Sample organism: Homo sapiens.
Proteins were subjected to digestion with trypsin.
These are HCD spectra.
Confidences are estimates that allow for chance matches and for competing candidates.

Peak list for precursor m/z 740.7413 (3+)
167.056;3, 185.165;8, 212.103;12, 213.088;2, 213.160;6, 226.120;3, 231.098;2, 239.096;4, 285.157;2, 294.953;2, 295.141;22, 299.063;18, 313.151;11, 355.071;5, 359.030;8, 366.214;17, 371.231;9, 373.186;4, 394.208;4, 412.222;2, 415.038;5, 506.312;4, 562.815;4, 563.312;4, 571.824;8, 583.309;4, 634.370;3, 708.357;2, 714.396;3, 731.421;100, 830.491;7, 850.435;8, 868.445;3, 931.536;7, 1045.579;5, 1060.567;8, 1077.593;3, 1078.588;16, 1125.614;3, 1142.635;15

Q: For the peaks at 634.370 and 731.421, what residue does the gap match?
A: Observed 97.051, residue mass 97.053, matched to proline (P).

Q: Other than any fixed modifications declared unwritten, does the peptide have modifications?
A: Yep: deamidation on N6.

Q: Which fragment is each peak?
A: 185.17 is a2; 212.10 is int(PN); 213.09 is int(PN[Deamidated]); 213.16 is b2; 226.12 is int(PQ); 295.14 is int(PNT-H2O); 313.15 is int(PNT); 366.21 is y6^2+; 371.23 is b4; 373.19 is int(PQF); 412.22 is int(PNTV); 506.31 is y4; 562.82 is y10-H2O^2+; 563.31 is y10-NH3^2+; 571.82 is y10^2+; 583.31 is b6; 634.37 is y5; 714.40 is y6-NH3; 731.42 is y6; 830.49 is y7; 850.44 is b9-H2O; 868.45 is b9; 931.54 is y8; 1045.58 is y9; 1060.57 is b11-H2O; 1078.59 is b11; 1125.61 is y10-NH3; 1142.64 is y10

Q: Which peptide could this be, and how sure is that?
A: LVGTPN[Deamidated]PSTPLPNTVPQFIAR (0.99)

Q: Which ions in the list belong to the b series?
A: b2, b4, b6, b9 and b11.